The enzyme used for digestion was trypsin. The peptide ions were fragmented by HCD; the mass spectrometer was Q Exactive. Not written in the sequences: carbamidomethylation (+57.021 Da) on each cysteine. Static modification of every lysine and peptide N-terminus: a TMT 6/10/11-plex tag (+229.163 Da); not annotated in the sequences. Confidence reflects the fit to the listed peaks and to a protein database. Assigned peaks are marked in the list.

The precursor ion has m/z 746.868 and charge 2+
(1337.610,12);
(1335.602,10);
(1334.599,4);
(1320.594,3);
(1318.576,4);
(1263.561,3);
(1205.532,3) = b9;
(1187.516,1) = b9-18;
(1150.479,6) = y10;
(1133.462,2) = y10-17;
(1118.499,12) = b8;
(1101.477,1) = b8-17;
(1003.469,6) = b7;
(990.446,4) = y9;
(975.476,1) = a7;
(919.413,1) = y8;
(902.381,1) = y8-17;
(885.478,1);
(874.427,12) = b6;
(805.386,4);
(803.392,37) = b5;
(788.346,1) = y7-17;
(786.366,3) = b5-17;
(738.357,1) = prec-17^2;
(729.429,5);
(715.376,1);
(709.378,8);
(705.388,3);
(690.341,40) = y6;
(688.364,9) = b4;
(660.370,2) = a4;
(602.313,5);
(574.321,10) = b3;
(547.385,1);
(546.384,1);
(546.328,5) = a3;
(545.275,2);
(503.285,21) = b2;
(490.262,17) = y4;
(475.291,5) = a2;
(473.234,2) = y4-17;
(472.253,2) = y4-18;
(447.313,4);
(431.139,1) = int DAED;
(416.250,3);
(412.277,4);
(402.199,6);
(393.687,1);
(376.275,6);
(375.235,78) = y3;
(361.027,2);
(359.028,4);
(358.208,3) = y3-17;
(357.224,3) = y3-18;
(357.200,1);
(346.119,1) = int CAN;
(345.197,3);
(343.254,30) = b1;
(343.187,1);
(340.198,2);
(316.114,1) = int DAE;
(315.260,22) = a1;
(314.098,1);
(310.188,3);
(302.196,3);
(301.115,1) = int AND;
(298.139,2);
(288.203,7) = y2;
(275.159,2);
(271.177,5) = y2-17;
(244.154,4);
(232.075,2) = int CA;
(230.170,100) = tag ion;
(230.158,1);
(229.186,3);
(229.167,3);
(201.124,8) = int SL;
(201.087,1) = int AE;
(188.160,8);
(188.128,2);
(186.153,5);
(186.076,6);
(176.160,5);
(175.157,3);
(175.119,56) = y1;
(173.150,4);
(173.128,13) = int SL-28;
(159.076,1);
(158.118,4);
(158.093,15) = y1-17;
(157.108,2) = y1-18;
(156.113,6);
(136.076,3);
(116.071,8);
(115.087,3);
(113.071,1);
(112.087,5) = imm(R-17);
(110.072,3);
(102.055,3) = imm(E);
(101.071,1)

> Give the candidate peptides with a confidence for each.
LCANDAEDSLR, probability 99%

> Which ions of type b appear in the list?
b1, b2, b3, b4, b5, b6, b7, b8 and b9.